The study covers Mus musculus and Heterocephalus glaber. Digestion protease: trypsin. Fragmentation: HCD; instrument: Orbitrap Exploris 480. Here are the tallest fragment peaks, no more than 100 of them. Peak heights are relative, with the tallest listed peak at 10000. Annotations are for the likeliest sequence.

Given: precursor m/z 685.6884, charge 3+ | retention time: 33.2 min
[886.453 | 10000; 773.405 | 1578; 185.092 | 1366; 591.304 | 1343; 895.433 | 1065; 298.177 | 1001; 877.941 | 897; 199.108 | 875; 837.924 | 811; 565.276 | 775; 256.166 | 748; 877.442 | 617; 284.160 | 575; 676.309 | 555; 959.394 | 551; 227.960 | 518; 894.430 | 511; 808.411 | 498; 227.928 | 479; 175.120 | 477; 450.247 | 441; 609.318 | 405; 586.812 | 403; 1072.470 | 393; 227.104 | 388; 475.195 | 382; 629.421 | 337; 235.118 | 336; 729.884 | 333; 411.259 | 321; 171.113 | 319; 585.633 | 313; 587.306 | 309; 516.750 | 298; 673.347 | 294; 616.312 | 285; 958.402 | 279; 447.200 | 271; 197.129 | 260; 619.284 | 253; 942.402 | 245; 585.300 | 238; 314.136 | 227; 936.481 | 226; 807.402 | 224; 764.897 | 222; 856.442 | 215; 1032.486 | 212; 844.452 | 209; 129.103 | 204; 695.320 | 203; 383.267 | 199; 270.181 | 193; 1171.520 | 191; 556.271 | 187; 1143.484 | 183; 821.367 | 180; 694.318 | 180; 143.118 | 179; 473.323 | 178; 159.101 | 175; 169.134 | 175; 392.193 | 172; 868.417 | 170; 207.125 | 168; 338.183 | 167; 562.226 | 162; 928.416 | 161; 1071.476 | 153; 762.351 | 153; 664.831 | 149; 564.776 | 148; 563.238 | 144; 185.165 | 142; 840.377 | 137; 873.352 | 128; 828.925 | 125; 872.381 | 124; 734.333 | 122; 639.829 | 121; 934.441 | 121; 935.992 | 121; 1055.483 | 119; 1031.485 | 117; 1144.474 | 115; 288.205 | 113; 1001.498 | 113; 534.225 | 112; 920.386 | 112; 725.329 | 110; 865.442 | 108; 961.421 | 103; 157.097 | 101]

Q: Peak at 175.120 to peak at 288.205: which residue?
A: The gap comes to 113.085. The residue that fits is leucine or isoleucine (L/I), residue mass 113.084.

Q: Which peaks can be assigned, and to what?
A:
y15++	886.45
y13++	773.41
b2	185.09
y15+++	591.30
y15-NH3++	877.94
int PE-CO	199.11
y14++	837.92
a3	256.17
y15-H2O++	877.44
b3	284.16
y1	175.12
y10++	609.32
int PE	227.10
y5	629.42
y12++	729.88
int AV	171.11
y11++	673.35
int VP	197.13
int PES	314.14
y13-NH3++	764.90
int AV-CO	143.12
y4	473.32
int VP-CO	169.13
y11-NH3++	664.83
y14-H2O++	828.93
y16++	935.99
y2	288.21
a2	157.10

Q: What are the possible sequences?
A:
- [Acetyl]-AAVPESLQSQEEDRGKLR (confidence 99%)